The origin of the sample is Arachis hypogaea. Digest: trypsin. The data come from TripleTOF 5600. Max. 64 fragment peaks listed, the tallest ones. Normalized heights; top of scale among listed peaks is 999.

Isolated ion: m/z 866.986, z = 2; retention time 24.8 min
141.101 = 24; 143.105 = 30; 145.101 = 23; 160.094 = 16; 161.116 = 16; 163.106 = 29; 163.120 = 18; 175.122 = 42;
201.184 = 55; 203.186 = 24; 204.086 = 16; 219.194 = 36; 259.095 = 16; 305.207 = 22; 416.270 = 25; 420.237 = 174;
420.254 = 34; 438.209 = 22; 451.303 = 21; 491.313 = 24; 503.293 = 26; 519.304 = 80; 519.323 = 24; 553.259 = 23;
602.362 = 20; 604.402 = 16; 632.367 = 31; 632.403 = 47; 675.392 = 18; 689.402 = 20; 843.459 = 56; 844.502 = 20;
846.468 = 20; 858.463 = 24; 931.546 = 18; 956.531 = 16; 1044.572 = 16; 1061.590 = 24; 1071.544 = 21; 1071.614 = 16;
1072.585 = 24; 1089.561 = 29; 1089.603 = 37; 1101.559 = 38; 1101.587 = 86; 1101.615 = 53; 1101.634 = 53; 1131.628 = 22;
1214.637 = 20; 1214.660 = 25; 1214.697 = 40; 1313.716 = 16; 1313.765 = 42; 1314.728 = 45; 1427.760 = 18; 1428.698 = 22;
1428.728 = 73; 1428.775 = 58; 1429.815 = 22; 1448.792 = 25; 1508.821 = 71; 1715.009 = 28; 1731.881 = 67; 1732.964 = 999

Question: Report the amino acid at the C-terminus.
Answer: Arginine (R).

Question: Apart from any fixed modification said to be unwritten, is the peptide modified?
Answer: Yes, it carries an iTRAQ 8-plex tag on the N-terminus.

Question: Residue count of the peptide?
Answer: Residues: 13.

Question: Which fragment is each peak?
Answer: 175.122 [y(1) +R], 416.270 [y(3) +QL], 503.293 [y(4) +S], 602.362 [y(5) +V], 1044.572 [y(9)], 1101.615 [y(10) +G], 1214.697 [y(11) +I], 1313.765 [y(12) +V], 420.237 [b(1) +(itraq8)-D], 519.304 [b(2) +V], 632.403 [b(3) +I], 689.402 [b(4) +G], 1131.628 [b(8)], 1427.760 [b(11)-18], 1428.775 [b(11)-17], 491.313 [a(2)], 604.402 [a(3)]

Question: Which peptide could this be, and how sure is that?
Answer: (itraq8)-DVIGNQSLVSQLR
Confidence in the match: high, 99%
Not ruled out: none